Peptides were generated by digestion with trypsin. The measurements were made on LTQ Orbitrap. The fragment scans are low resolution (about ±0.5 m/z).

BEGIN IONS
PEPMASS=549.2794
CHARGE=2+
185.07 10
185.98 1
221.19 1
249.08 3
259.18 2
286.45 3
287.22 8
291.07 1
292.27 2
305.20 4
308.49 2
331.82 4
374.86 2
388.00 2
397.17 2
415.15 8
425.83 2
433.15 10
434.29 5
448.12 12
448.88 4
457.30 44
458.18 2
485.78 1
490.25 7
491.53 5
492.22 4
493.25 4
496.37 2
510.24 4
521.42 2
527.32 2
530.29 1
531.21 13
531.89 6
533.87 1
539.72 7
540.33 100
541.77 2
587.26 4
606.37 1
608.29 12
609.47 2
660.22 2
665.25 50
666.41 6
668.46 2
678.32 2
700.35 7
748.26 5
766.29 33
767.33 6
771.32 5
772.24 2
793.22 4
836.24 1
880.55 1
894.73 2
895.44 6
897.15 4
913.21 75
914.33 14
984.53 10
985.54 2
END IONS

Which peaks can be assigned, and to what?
[(305.20, "y3 +TGK"), (608.29, "y6 +STD"), (665.25, "y7 +G"), (766.29, "y8 +T"), (913.21, "y9 +F"), (457.30, "y9++"), (984.53, "y10 +A"), (185.07, "b2 +IA"), (433.15, "b4 +FT"), (490.25, "b5 +G"), (678.32, "b7 +ST"), (793.22, "b8 +D"), (287.22, "y3-H2O"), (748.26, "y8-H2O"), (895.44, "y9-H2O"), (448.12, "y9-H2O++"), (415.15, "b4-H2O"), (540.33, "precursor-H2O++"), (609.47, "y6 isotope"), (666.41, "y7 isotope"), (767.33, "y8 isotope"), (914.33, "y9 isotope"), (985.54, "y10 isotope")]

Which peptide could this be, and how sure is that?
{"IAFTGSTDTGK": "99%"}

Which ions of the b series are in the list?
b2, b4, b5, b7 and b8.